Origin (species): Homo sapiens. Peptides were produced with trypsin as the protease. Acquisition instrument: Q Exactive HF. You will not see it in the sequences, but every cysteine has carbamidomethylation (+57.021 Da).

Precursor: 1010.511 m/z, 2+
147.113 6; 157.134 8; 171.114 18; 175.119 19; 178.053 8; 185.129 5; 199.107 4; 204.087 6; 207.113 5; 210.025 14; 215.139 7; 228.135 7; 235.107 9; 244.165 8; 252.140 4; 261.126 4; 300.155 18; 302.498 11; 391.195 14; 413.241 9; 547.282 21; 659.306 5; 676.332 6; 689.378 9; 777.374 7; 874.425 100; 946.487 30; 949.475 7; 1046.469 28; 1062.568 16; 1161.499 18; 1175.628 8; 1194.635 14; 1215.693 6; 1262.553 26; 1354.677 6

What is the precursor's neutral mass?
Neutral mass: 2019.007 Da; formula: (m/z − 1.00728) × 2.

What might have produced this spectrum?
ASILIM(+15.99)LTDGDPTEGVTDR
Certainty: 90%

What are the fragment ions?
874.43 is y8, 1046.47 is y10, 1262.55 is y12, 547.28 is y5, 175.12 is y1, 1161.50 is y11, 171.11 is int. PT-CO, 391.20 is y3, 244.17 is a3, 215.14 is int. LT, 777.37 is y7, 676.33 is y6, 659.31 is y6-NH3, 261.13 is int. IM(+15.99), 199.11 is int. PT

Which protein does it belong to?
Inter-alpha-trypsin inhibitor heavy chain H1 (ITIH1, P19827), residues 395 to 413.